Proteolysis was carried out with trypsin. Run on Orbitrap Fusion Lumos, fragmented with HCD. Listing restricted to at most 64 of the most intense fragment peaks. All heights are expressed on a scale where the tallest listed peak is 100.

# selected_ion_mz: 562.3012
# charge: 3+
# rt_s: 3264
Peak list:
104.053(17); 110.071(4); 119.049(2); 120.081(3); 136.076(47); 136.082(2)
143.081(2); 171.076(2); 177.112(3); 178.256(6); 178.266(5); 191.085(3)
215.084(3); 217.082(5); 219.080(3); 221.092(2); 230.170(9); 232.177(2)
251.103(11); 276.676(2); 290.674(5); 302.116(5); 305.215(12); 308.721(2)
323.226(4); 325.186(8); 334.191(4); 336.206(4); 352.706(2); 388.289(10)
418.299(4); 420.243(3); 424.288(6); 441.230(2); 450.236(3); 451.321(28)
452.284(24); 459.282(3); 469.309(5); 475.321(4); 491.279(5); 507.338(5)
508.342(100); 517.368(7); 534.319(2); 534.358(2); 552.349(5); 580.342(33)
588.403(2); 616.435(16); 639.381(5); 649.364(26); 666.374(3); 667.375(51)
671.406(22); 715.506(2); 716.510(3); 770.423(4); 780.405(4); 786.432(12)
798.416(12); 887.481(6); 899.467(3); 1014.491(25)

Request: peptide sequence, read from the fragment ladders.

The neutral mass calculated from the precursor m/z 562.3012 and charge 3+ is 1683.882 Da.

y ladder (C-terminus first), start = water + proton (19.018):
y1 451.321: +432.303 = K(+304.21)
y2 508.342: +57.021 = G
y3 671.406: +163.064 = Y
y4 786.432: +115.026 = D
y5 887.481: +101.049 = T
From the last y ion to the whole peptide (MH+): 797.41 = a stretch that the mass alone does not identify

Reading the b ions from the N-terminus, with a proton (1.007) as the start:
b1 452.284: +451.277 = F with the terminal +304.21
b2 580.342: +128.058 = Q
b3 667.375: +87.033 = S
b4 798.416: +131.041 = M
b5 899.467: +101.051 = T
b6 1014.491: +115.024 = D
Mass difference, last b ion to MH+ minus H2O: 652.39 = a stretch that the mass alone does not identify

The match is [+304.2071]-FQSMTDYGK[+304.2071] (calculated mass 1683.879 Da).

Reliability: confident, 99%
Labelled peaks: 104.053 = imm(M); 120.081 = imm(F); 136.076 = imm(Y); 191.085 = SM-CO internal; 217.082 = TD internal; 219.080 = SM internal; 221.092 = YG internal; 305.215 = whole tag; 336.206 = y3²⁺; 424.288 = a1; 451.321 = y1; 452.284 = b1; 508.342 = y2; 552.349 = a2; 580.342 = b2; 639.381 = a3; 649.364 = b3-H2O; 667.375 = b3; 671.406 = y3; 770.423 = a4; 780.405 = b4-H2O; 786.432 = y4; 798.416 = b4; 887.481 = y5; 899.467 = b5; 1014.491 = b6